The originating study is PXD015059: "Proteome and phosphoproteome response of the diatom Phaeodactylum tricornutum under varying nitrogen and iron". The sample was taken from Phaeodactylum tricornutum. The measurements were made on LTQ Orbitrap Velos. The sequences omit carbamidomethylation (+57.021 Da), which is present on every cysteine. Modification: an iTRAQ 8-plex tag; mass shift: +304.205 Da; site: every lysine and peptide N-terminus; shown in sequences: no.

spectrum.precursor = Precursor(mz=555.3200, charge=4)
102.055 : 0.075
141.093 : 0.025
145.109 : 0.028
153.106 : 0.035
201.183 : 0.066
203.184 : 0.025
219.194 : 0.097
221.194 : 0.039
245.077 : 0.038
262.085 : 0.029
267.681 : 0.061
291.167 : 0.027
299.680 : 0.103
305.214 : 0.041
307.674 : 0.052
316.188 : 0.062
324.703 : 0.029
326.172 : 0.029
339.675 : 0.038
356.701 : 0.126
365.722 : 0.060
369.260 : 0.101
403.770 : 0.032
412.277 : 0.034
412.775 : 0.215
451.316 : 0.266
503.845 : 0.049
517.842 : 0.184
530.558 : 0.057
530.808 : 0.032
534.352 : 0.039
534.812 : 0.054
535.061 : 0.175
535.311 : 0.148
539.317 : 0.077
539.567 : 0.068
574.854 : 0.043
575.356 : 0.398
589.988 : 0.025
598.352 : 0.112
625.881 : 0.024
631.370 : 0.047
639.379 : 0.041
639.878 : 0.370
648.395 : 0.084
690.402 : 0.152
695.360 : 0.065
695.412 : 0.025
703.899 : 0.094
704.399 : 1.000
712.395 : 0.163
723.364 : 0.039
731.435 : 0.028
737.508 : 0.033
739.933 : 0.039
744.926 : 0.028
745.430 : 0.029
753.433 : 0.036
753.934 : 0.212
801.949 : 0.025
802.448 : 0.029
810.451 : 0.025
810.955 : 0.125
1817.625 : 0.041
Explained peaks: 102.06 imm E, 245.08 int(DE), 262.09 int(NM[Oxidation]), 267.68 y2-CH4SO^2, 291.17 y2-NH3^2, 299.68 y2^2, 305.21 tag ion, 324.70 y3-CH4SO^2, 326.17 int(PID), 356.70 y3^2, 369.26 b1^2, 403.77 b2-H2O^2, 412.78 b2^2, 451.32 y1, 517.84 b4^2, 534.35 y2-CH4SO, 539.32 parent-CH4SO^4, 539.57 parent-CH4SO^4 isotope, 575.36 b5^2, 598.35 y2, 631.37 b6-NH3^2, 639.88 b6^2, 648.40 y3-CH4SO, 704.40 b7^2, 712.40 y3, 737.51 b1, 744.93 b8-H2O^2, 745.43 b8-H2O^2 isotope, 753.93 b8^2, 801.95 b9-H2O^2, 802.45 b9-NH3^2, 810.96 b9^2
Shortlist:
1) KSPIDEEVNM[Oxidation]K - 0.99
Modifications: oxidation on M10
Calculated mass: 2217.2443 Da
Precursor mass error: +3.0 ppm
Matched intensity: 71%
Bonds covered: 9 of 10
Stretches of unproven order: P3-I4